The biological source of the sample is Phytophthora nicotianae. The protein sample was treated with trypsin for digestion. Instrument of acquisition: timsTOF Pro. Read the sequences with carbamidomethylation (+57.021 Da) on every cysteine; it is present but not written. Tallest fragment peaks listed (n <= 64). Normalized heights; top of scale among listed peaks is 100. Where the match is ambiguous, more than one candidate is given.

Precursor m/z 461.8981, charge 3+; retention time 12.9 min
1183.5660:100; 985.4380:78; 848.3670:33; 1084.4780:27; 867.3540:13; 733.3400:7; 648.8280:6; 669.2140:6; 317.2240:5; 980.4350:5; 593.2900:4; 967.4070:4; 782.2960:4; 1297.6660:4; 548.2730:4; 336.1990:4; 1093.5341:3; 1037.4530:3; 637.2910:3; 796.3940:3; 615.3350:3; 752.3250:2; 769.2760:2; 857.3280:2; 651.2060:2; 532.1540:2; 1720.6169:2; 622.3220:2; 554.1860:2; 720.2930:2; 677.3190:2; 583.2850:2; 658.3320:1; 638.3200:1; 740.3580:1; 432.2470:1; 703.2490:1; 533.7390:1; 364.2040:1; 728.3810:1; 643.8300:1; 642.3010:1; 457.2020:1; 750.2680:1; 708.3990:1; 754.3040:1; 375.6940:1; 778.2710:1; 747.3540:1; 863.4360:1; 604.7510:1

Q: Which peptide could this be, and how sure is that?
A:
#1 SIVVHDGEDDLGK (99%)

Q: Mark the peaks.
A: 432.2470 = y(4), 583.2850 = y(11)-H2O^2, 648.8280 = y(12)^2, 733.3400 = y(7), 848.3670 = y(8), 967.4070 = y(9)-H2O, 1183.5660 = y(11)

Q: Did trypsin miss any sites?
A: None present.

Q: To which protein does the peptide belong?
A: superoxide dismutase (L914_01718, W2JQN7), residues 118 to 130.